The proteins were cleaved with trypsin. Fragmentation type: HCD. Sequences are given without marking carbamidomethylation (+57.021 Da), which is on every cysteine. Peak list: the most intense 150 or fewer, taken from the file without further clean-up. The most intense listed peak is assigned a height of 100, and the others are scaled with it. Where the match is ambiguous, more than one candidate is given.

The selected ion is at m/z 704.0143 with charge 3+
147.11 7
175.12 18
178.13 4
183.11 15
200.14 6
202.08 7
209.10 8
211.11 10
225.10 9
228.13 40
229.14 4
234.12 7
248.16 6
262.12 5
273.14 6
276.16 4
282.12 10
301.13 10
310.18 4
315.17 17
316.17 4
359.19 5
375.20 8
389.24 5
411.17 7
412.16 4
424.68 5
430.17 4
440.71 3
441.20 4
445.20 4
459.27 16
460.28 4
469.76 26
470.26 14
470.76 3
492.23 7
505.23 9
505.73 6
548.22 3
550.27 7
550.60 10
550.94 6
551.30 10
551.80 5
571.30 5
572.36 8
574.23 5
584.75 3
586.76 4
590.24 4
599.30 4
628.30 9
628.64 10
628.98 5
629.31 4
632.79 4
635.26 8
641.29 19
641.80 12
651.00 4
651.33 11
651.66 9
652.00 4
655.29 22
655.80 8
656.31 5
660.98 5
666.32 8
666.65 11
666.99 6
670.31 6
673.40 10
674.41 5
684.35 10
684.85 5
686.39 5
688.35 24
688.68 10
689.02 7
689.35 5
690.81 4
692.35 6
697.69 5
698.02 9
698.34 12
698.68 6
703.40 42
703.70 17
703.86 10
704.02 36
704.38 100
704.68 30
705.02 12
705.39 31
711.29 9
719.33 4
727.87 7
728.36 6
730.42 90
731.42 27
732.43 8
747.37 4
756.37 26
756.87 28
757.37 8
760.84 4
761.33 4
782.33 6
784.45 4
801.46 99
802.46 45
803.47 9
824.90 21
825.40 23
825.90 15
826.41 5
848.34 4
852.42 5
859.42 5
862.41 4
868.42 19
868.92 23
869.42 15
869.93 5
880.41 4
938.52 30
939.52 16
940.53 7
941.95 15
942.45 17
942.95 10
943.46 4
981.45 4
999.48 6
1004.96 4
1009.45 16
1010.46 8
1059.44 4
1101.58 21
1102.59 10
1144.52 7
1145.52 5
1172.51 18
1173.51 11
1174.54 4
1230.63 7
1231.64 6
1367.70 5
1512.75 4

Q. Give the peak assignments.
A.
- y1, 175.12
- y4, 459.27
- y5, 572.36
- y6, 673.40
- y7, 730.42
- y8, 801.46
- y9, 938.52
- y9++, 469.76
- y10, 1101.58
- y10++, 551.30
- y11, 1230.63
- y12, 1367.70
- y12++, 684.35
- y13++, 727.87
- y14++, 756.37
- y15++, 824.90
- y16++, 868.42
- y17++, 941.95
- y17+++, 628.30
- y18+++, 666.32
- b2, 228.13
- b3, 375.20
- b5, 599.30
- b6, 656.31
- b8, 880.41
- b8++, 440.71
- b9, 1009.45
- b9++, 505.23
- b10, 1172.51
- b10++, 586.76
- b11++, 655.29
- b12++, 690.81
- b13++, 719.33
- y8-NH3, 784.45
- y14-H2O++, 747.37
- y16-H2O++, 859.42
- b2-NH3, 211.11
- b4-NH3, 445.20
- b8-H2O, 862.41
- b14-H2O++, 760.84
- b14-NH3++, 761.33
- a2, 200.14
- a5, 571.30
- a8, 852.42
- a9, 981.45
- a10, 1144.52
- p-H2O+++, 698.02
- p-NH3+++, 698.34
- p+++, 704.02
- HA internal, 209.10
- SH internal, 225.10
- NF-CO internal, 234.12
- NF internal, 262.12
- YH-CO internal, 273.14
- SHG internal, 282.12
- YH internal, 301.13
- GSHE internal, 411.17
- HEY-H2O internal, 412.16
- HEY internal, 430.17
- b2 isotope, 229.14
- y4 isotope, 460.28
- y9++ isotope, 470.26
- y9++ 2nd isotope, 470.76
- b9++ isotope, 505.73
- y10++ isotope, 551.80
- y17+++ isotope, 628.64
- y17+++ 2nd isotope, 628.98
- y17+++ 3rd isotope, 629.31
- b11++ isotope, 655.80
- y18+++ isotope, 666.65
- y18+++ 2nd isotope, 666.99
- y12++ isotope, 684.85
- y13++ isotope, 728.36
- y7 isotope, 731.42
- y7 2nd isotope, 732.43
- y14++ isotope, 756.87
- y14++ 2nd isotope, 757.37
- y8 isotope, 802.46
- y8 2nd isotope, 803.47
- y15++ isotope, 825.40
- y15++ 2nd isotope, 825.90
- y16++ isotope, 868.92
- y16++ 2nd isotope, 869.42
- y16++ 3rd isotope, 869.93
- y9 isotope, 939.52
- y17++ isotope, 942.45
- y17++ 2nd isotope, 942.95
- y17++ 3rd isotope, 943.46
- b9 isotope, 1010.46
- y10 isotope, 1102.59
- a10 isotope, 1145.52
- b10 isotope, 1173.51
- y11 isotope, 1231.64

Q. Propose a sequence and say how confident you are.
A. LNFSHGSHEYHAGTIANVR
Probability correct: 0.99